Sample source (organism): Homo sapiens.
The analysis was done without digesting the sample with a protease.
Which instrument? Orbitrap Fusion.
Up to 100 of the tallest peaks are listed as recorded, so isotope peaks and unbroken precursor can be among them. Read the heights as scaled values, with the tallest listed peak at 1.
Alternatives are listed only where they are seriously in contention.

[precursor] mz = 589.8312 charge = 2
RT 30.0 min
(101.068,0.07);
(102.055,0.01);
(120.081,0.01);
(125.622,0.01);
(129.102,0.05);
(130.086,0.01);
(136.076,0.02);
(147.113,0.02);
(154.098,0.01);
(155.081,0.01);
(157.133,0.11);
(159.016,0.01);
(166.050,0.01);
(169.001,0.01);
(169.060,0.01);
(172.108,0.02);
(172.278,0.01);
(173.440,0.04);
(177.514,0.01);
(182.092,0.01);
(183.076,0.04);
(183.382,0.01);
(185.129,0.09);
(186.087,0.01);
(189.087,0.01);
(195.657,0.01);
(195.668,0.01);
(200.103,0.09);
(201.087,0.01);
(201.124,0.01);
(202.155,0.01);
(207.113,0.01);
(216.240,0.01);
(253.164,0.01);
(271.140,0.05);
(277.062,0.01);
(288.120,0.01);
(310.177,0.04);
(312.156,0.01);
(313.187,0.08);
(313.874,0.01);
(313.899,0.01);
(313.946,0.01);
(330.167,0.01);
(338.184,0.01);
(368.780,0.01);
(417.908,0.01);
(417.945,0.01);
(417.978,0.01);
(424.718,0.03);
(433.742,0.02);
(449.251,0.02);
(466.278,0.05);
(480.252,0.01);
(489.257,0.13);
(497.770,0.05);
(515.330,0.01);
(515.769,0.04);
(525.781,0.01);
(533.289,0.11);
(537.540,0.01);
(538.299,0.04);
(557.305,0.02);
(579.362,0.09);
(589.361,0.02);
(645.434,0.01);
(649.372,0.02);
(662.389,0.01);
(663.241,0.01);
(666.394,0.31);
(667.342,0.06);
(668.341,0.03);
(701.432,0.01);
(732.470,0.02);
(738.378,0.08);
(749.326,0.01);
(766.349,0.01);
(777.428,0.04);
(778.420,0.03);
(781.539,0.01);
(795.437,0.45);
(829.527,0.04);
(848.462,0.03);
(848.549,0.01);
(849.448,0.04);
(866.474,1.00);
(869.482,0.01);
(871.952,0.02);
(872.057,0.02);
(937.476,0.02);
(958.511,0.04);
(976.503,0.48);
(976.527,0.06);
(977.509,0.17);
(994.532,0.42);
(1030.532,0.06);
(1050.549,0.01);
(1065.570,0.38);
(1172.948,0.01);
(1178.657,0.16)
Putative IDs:
- IAQAESLRYK (prob. 0.99)
Modified residues: none | Chemical formula: C52H87N15O16 | Monoisotopic mass: 1177.6455 Da | Mass error: +2.0 ppm | Protein: Small ribosomal subunit protein uS3 (RPS3, P23396) | Protein positions: 99-108 | Species: Homo sapiens | Measured neutral mass: 1177.648 Da | Residues the ladder does not order: none
Peak identities: 102.055 [immonium E] | 129.102 [y1-18] | 130.086 [y1-17] | 136.076 [immonium Y] | 147.113 [y1] | 157.133 [a2] | 172.108 [internal-AQ-28] | 183.076 [internal-AE-18] | 185.129 [b2] | 200.103 [internal-AQ] | 201.087 [internal-AE] | 201.124 [internal-SL] | 271.140 [internal-AQA] | 288.120 [internal-AES] | 310.177 [y2] | 312.156 [internal-ESL-18] | 313.187 [b3] | 330.167 [internal-ESL] | 433.742 [y7^2+] | 449.251 [y3-17] | 466.278 [y3] | 489.257 [y8-17^2+] | 497.770 [y8^2+] | 533.289 [y9^2+] | 579.362 [y4] | 649.372 [y5-17] | 666.394 [y5] | 777.428 [y6-18] | 795.437 [y6] | 848.462 [y7-18] | 849.448 [y7-17] | 866.474 [y7] | 869.482 [b8] | 976.527 [y8-18] | 994.532 [y8] | 1065.570 [y9] | 1178.657 [p]